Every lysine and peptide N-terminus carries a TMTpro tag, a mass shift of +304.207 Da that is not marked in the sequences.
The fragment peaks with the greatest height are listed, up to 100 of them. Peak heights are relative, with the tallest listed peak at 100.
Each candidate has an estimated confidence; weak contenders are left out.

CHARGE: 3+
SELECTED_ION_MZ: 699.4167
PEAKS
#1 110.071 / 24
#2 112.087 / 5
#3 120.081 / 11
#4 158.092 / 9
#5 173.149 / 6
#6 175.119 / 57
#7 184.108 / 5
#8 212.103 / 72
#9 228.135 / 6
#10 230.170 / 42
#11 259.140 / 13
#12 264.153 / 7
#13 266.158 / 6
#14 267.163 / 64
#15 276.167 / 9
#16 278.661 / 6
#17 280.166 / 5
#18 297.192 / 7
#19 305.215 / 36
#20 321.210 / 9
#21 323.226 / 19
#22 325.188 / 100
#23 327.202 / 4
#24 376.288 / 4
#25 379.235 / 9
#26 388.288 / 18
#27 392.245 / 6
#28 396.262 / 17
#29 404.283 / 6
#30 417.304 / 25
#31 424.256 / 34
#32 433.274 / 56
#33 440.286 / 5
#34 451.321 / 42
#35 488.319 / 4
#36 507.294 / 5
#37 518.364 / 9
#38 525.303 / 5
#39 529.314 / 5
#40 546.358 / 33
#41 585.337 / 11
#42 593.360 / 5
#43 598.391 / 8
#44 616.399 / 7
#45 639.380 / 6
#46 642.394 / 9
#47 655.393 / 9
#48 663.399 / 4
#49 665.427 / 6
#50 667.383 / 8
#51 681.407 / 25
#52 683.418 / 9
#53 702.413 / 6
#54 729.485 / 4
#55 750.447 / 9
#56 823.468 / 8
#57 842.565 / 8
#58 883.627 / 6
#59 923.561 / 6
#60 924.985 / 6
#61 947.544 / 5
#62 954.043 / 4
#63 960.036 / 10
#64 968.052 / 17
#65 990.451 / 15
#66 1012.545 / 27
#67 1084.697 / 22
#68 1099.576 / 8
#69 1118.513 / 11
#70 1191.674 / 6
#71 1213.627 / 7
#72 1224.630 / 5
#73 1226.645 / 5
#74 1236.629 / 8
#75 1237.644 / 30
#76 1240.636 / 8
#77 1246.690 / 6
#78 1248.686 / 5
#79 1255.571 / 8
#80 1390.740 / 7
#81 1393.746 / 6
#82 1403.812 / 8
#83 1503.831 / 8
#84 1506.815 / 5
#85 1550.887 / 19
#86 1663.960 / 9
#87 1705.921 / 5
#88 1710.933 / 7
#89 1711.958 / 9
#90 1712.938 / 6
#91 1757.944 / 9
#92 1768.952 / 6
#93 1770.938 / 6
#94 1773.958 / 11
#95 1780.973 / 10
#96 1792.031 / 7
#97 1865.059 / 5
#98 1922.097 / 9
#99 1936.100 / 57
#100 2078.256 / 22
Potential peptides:
- QIFGFDSNKK (confidence 99%)
Calculated mass: 2095.2248 Da | Matched intensity: 23% | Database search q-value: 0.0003 | Protein: Dysferlin (Dysf, Q9ESD7) | Protein positions: 406-415 | Taxon: Mus musculus | Stretches of unproven order: F5-D6
Peak labels:
120.081 Imm-F
305.215 whole tag
433.274 b1
451.321 y1
518.364 a2
546.358 b2
665.427 a3
702.413 y7++
750.447 b4
823.468 b9++
883.627 y2
1012.545 b6
1084.697 y4
1099.576 b7
1213.627 b8
1403.812 y7
1550.887 y8
1663.960 y9

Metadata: The sample comes from Mus musculus. Recorded for this sample: strain: C57BL/6J; genotype: wild type; mixed in run: ages 6, 15, 24 and 30 months. Digestion of the proteins employed trypsin. Note that the instrument was Orbitrap Fusion Lumos.